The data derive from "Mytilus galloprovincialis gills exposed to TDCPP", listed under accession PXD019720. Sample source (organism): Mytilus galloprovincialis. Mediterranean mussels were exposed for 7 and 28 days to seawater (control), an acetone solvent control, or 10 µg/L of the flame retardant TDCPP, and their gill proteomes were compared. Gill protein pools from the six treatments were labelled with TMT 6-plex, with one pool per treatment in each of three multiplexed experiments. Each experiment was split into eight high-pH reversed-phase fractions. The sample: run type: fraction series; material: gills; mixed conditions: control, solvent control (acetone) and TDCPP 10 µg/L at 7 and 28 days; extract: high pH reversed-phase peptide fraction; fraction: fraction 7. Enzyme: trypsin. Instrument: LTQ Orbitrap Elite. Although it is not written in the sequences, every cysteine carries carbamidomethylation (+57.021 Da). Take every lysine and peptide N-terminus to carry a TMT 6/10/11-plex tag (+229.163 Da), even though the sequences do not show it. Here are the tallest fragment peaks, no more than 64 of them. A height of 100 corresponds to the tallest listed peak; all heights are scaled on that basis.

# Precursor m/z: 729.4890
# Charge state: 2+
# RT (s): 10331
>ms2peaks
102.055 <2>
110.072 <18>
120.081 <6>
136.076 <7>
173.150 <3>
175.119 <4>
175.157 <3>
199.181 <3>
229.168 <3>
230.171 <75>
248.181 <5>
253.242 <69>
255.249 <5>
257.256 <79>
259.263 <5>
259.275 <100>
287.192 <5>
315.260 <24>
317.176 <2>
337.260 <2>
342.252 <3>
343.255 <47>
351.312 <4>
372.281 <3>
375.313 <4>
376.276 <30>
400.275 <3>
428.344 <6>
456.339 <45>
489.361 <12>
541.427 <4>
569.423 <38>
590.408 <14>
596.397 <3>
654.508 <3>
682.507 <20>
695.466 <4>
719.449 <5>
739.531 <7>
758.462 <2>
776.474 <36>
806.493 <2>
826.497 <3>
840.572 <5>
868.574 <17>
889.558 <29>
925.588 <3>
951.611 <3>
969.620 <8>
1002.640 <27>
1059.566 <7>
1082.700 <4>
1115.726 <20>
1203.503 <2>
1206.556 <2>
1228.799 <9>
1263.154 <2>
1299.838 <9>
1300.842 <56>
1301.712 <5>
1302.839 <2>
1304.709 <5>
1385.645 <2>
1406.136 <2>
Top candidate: LILLGQ[Deamidated]TIK
Match confidence: firm, 99%
Not ruled out: none in contention
Modifications: deamidation on Q6 | Elemental formula: C63[13C]8H126N12[15N]2O17 | Theoretical neutral mass: 1456.9634 Da | Error: -0.0 ppm | Intensity explained: 51% | Organism: Mytilus galloprovincialis | Neutral mass: 1456.963 Da | Order taken from the database: none
What each peak is: 230.171: cleaved tag, 315.260: a1, 343.255: b1, 376.276: y1, 428.344: a2, 456.339: b2, 489.361: y2, 541.427: a3, 569.423: b3, 590.408: y3, 654.508: a4, 682.507: b4, 719.449: y4, 739.531: b5, 758.462: y5-H2O, 776.474: y5, 840.572: a6, 868.574: b6, 889.558: y6, 951.611: b7-H2O, 969.620: b7, 1002.640: y7, 1082.700: b8, 1115.726: y8